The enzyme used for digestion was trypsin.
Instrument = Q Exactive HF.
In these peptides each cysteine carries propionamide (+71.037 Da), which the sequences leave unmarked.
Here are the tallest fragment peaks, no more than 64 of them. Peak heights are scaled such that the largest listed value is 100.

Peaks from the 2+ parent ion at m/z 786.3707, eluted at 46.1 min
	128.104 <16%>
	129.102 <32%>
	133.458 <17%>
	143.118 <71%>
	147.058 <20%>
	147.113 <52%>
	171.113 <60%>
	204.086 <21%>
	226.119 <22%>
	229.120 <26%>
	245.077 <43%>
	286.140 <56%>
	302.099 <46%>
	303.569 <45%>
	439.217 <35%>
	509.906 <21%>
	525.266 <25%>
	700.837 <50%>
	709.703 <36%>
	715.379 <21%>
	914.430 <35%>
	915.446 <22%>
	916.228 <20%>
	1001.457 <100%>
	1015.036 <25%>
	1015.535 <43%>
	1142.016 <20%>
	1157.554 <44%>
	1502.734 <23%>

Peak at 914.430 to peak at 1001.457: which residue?
The match is serine (S): gap 87.027, residue mass 87.032.

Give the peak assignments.
129.102: y1-H2O, 143.118: a2, 147.113: y1, 171.113: b2, 229.120: internal LD, 245.077: internal DE, 286.140: b3, 302.099: internal DEG, 439.217: y3, 914.430: y7, 1001.457: y8, 1157.554: y10

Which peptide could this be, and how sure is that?
GLDEGVSCTSIYEK (very likely)

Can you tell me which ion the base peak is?
What appears at m/z 1001.457 is y8, namely the last 8 residues (SCTSIYEK), charge 1+.